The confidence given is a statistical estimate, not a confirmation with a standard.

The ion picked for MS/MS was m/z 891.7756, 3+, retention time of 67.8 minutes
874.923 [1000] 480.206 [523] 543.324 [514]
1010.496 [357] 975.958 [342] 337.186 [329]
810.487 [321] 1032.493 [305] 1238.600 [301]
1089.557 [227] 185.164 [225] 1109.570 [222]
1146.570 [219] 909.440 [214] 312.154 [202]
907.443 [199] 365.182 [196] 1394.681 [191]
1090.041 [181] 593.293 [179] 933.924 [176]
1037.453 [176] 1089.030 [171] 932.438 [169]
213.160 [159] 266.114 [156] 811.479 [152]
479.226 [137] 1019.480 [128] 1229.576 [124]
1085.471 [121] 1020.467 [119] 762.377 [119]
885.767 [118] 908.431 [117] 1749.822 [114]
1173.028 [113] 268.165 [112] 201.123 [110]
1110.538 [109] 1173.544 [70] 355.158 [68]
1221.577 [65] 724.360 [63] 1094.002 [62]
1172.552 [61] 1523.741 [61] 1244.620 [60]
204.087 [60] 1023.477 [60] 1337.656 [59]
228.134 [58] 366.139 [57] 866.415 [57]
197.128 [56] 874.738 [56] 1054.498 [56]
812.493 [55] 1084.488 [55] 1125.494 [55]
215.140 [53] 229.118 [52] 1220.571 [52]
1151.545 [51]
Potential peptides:
  QGPVN[Deamidated]LLSDPEQGVEVTGQYEREK (70%)
  Q[Deamidated]GPVNLLSDPEQGVEVTGQYEREK (20%)
These differ only in where the modification sits.
Neutral mass: 2672.305 Da
Fragment annotation, assuming the first: y15++ (874.923), b5-NH3 (480.206), y8 (1010.496), y17++ (975.958), y18++ (1032.493), y10 (1238.600), y9 (1109.570), y20++ (1146.570), y7 (909.440), internal PVN[Deamidated] (312.154), b9-H2O (907.443), b4-NH3 (365.182), y12 (1394.681), b6-NH3 (593.293), y19++ (1089.030), y16++ (932.438), b3-NH3 (266.114), b5-H2O (479.226), prec-H2O+++ (885.767), b9-NH3 (908.431), internal LS (201.123), internal PEQ (355.158), y10-NH3 (1221.577), y5 (724.360), y22++ (1244.620), y18-H2O++ (1023.477), y11 (1337.656), y15-NH3++ (866.415), internal PV (197.128), internal N[Deamidated]L (229.118), y10-H2O (1220.571), b11 (1151.545)

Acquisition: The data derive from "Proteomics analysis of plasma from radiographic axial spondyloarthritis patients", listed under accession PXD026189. Organism of origin: Homo sapiens. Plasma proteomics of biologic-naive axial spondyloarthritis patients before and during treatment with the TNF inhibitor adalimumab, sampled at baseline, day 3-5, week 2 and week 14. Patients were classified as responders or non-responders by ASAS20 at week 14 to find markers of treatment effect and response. Sample conditions: material: depleted plasma; treatment: adalimumab; clinical group: axial spondyloarthritis, non-responder. For digestion, trypsin was used. Instrument of acquisition: Q Exactive HF.